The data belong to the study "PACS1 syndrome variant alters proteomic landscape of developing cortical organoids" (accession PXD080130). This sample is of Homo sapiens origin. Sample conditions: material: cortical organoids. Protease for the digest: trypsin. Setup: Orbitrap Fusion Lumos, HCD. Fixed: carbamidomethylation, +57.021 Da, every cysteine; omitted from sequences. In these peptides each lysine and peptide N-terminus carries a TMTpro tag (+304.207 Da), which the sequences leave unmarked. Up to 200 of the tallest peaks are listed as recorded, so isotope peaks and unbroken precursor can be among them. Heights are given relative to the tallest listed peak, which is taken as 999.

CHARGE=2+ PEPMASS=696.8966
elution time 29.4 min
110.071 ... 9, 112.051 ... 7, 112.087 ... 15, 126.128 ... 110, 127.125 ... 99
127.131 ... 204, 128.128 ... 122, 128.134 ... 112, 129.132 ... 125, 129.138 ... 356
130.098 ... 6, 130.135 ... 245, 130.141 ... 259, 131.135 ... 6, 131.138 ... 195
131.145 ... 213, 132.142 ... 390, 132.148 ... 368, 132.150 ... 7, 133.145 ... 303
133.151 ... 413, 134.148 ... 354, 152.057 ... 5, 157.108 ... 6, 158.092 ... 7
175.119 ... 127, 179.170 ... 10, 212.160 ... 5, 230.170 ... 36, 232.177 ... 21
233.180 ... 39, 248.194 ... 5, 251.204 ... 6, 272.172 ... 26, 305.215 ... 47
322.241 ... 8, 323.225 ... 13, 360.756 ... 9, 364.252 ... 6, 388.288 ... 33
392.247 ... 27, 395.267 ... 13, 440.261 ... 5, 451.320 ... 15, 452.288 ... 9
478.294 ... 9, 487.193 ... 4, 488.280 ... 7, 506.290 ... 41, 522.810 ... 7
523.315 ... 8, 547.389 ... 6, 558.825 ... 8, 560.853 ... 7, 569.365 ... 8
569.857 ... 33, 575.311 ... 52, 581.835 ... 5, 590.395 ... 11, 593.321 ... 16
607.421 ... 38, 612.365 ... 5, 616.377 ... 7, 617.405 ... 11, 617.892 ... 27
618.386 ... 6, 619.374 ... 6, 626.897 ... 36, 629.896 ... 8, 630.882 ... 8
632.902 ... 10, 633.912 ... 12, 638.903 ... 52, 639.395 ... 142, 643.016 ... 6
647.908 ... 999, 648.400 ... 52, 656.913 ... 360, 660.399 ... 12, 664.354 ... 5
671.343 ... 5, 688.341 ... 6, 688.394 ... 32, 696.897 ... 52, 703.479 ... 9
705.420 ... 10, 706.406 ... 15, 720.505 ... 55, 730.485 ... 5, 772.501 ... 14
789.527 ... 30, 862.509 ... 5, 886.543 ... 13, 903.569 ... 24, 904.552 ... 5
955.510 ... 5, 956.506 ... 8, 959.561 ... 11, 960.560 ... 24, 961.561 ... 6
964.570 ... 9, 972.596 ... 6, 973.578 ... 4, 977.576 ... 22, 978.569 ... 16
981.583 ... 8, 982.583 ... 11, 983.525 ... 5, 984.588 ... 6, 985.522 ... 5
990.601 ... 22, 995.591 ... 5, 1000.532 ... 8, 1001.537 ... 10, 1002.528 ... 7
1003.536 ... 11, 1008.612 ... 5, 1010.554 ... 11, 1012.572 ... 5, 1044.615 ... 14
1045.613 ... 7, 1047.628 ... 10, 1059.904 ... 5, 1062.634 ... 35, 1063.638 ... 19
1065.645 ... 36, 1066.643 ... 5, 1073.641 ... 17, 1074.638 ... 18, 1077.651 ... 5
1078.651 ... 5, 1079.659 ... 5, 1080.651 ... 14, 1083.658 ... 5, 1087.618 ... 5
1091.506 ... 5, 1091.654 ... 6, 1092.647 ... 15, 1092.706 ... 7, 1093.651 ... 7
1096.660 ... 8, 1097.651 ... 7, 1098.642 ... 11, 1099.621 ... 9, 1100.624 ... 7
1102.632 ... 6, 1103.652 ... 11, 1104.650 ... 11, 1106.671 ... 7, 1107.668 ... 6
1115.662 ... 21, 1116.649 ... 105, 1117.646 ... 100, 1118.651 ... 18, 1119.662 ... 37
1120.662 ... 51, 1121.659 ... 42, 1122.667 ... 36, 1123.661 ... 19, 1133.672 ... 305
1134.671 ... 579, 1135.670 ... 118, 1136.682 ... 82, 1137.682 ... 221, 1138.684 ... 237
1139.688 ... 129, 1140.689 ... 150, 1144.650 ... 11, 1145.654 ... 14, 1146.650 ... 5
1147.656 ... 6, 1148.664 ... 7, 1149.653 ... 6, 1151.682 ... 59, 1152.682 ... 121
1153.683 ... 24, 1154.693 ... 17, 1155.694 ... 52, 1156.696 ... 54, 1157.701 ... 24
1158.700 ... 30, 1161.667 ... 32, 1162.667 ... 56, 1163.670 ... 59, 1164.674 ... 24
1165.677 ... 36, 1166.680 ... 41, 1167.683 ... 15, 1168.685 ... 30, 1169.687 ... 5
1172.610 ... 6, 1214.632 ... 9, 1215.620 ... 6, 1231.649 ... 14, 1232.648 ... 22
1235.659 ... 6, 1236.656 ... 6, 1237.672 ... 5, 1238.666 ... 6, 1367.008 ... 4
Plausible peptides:
1. SGGS[Phospho]IRK (confidence 90%)
2. SGGS[Phospho]LRK (confidence 5%)
The I/L forms fit the peaks equally well.
Formula: C44[13C]14H104N13[15N]4O19P | Calculated mass: 1391.7783 Da | Intensity explained: 52% | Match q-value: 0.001 | Order taken from the database: none
Explained peaks for the first candidate: prec-98^2 (647.91) | tag reporter (133.15) | tag reporter (132.14) | tag reporter (132.15) | tag reporter (129.14) | tag reporter (134.15) | tag reporter (133.15) | tag reporter (130.14) | tag reporter (130.14) | tag reporter (131.15) | tag reporter (127.13) | tag reporter (131.14) | tag reporter (129.13) | tag reporter (128.13) | tag reporter (128.13) | tag reporter (126.13) | tag reporter (127.13) | y3 (720.51) | b4-98 (575.31) | prec^2 (696.90) | tag ion (305.22) | b3 (506.29) | y2 (607.42) | y4-98 (789.53) | b1 (392.25) | y6-98 (903.57) | R-17 immonium (112.09) | y1 (451.32) | y4-98^2 (395.27) | y2-17 (590.40) | y3-17 (703.48) | y6-98^2 (452.29) | a3 (478.29) | b3-18 (488.28) | tag reporter (132.15) | tag reporter (131.14) | a1 (364.25)